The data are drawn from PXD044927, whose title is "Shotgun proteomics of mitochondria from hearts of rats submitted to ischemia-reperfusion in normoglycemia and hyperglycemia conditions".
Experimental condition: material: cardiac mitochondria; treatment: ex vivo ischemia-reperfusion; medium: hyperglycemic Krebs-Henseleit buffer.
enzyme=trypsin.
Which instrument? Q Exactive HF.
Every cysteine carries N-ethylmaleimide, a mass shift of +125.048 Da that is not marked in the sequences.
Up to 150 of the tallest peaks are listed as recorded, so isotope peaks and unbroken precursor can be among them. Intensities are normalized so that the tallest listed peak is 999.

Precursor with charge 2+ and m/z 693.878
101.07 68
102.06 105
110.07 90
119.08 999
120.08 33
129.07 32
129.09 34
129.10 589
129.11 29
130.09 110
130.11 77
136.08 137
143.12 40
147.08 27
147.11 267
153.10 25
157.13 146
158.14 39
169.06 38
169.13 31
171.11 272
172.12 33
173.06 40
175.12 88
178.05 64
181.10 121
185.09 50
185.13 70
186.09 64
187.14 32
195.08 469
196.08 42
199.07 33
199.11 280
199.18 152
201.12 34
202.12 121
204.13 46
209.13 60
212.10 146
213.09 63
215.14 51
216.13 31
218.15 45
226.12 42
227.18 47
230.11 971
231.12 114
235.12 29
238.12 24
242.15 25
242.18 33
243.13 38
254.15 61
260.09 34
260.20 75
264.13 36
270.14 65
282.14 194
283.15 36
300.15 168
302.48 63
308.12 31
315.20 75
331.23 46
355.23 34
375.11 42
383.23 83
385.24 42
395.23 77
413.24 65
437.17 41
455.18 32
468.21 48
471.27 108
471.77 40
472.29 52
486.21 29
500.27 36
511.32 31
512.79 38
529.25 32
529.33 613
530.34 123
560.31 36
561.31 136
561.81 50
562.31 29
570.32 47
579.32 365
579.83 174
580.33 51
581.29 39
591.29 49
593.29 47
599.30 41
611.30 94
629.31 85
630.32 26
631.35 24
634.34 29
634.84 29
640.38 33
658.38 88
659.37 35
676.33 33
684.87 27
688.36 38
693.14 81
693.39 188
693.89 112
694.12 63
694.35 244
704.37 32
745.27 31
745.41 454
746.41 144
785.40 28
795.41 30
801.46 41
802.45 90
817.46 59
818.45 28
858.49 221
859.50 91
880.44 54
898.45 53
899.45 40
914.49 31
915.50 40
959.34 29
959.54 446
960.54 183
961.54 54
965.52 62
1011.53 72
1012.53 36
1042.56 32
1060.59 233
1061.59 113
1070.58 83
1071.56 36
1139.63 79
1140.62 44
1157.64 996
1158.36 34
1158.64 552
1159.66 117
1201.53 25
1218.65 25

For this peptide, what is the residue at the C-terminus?
Lysine (K).

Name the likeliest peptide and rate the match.
TQPTTLSEPTAIK
Match confidence: 99%

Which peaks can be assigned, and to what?
101.07: immonium Q
102.06: immonium E
129.10: y1-18
130.09: y1-17
130.11: y1-18 isotope
147.11: y1
157.13: internal-AI-28
158.14: internal-AI-28 isotope
171.11: internal-PT-28
172.12: internal-PT-28 isotope
181.10: internal-PT-18
185.13: internal-AI
187.14: internal-TL-28
199.11: internal-PT
201.12: internal-LS
202.12: a2
212.10: b2-18
213.09: b2-17
215.14: internal-TL
226.12: internal-QP
230.11: b2
231.12: b2 isotope
242.18: y2-18
260.20: y2
270.14: internal-PTA
282.14: internal-PTT-18
283.15: internal-PTT-18 isotope
300.15: internal-PTT
331.23: y3
383.23: internal-PTAI
413.24: internal-PTTL
471.27: y9-18^2
471.77: y9-18^2 isotope
500.27: internal-PTTLS
511.32: y5-18
529.33: y5
530.34: y5 isotope
570.32: y11-18^2
579.32: y11^2
579.83: y11^2 isotope
580.33: y11^2 2nd isotope
629.31: internal-PTTLSE
630.32: internal-PTTLSE isotope
634.34: y12-18^2
634.84: y12-17^2
684.87: precursor-18^2
745.41: y7
746.41: y7 isotope
858.49: y8
859.50: y8 isotope
959.54: y9
960.54: y9 isotope
1060.59: y10
1061.59: y10 isotope
1139.63: y11-18
1140.62: y11-18 isotope
1157.64: y11
1158.64: y11 isotope

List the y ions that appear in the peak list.
y1, y2, y3, y5, y7, y8, y9, y10 and y11.